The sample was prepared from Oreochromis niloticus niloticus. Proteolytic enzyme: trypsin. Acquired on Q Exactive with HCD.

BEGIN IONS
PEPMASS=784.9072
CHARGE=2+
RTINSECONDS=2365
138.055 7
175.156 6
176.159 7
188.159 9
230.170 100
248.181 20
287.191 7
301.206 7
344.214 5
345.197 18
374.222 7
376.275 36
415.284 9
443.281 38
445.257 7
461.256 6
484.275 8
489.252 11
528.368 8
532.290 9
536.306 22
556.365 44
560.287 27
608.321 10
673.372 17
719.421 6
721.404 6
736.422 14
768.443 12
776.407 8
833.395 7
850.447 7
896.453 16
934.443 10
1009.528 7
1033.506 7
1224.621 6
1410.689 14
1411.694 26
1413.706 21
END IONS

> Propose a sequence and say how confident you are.
[+229.1629]-DGSAIC[+57.0215]TVC[+57.0215]K[+229.1629] (very strong, 99%)

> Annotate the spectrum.
230.170 is tag ion, 345.197 is b1+, 374.222 is a2+, 376.275 is y1+, 461.256 is a3+, 489.252 is b3+, 532.290 is a4+, 536.306 is y2+, 560.287 is b4+, 673.372 is b5+, 736.422 is y4+, 833.395 is b6+, 896.453 is y5+, 934.443 is b7+, 1009.528 is y6+, 1224.621 is y9+